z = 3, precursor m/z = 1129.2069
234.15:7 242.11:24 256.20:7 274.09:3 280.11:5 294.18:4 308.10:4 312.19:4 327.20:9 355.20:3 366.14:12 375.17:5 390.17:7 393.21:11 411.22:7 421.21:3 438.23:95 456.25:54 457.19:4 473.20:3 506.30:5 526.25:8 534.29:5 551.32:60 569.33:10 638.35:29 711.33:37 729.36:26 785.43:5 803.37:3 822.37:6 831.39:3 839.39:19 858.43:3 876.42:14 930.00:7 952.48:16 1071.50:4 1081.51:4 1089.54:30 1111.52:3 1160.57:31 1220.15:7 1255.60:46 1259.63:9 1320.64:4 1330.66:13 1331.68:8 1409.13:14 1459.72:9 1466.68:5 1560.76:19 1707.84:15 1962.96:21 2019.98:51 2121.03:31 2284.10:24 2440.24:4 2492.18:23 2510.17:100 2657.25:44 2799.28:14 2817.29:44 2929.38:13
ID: [Carbamidomethyl]-SPLTIC[Carbamidomethyl]FPEYTGPSAFTEAVAHIQGQYESK, favoured
Explained peaks: y2 234.15; y4 526.25; y6 711.33; y7 839.39; y8 952.48; y9 1089.54; y10 1160.57; y11 1259.63; y12 1330.66; y13 1459.72; y14 1560.76; y15 1707.84; y18 1962.96; y19 2019.98; y20 2121.03; y21 2284.10; y23 2510.17; y23^2 1255.60; y24 2657.25; y25 2817.29; y25^2 1409.13; b2 242.11; b3 355.20; b4 456.25; b5 569.33; b6 729.36; b7 876.42; y7-17 822.37; y23-18 2492.18; y24-17^2 1320.64; y25-18 2799.28; b4-18 438.23; b5-18 551.32; a3 327.20; internal C[Carbamidomethyl]F-28 280.11; internal PLT-18 294.18; internal C[Carbamidomethyl]F 308.10; internal PLT 312.19; internal TIC[Carbamidomethyl] 375.17; internal PEY 390.17

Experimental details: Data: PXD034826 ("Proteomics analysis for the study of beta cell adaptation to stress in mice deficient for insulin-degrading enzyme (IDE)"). Material from Mus musculus was analysed. The study asks how deficiency of insulin-degrading enzyme (IDE) affects protein homeostasis and the unfolded protein response in pancreatic beta cells. Islets from three IDE knockout and three wild-type non-obese diabetic (NOD) mice were compared by label-free proteomics, each sample injected three times. Experimental condition: strain: NOD; material: pancreatic islets. The digest was prepared with trypsin. The instrument was timsTOF. Fragments with a clear isotope pattern were recalculated as singly charged ions.